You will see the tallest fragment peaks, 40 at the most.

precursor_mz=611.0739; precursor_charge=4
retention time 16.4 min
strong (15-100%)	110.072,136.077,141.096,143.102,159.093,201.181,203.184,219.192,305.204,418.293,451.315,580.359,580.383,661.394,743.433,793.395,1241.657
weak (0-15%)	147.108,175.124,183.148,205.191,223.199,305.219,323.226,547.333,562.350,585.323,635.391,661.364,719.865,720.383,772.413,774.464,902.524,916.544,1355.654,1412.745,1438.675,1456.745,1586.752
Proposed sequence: (itraq8)-IENLQSHDNTEIYEK(itraq8) (confidence 0.99)
Elemental formula: C92[13C]14H169N27[15N]2O36 | Calculated mass: 2440.2695 Da | Error: -1.2 ppm | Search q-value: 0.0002
Identified fragments: 110.072 is immonium H; 136.077 is immonium Y; 418.293 is b1+; 451.315 is y1+; 547.333 is b2+; 562.350 is y2-H2O+; 580.359 is y2+; 661.394 is b3+; 719.865 is b10-H2O++; 743.433 is y3+; 774.464 is b4+; 793.395 is b11++; 902.524 is b5+; 1241.657 is b8+; 1456.745 is b10+

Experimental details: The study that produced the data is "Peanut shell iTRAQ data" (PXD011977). Source organism: Arachis hypogaea. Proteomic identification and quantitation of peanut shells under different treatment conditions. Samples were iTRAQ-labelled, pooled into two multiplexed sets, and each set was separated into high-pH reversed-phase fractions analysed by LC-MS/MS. The enzyme used for digestion was trypsin. Tandem mass spectra were obtained on TripleTOF 5600.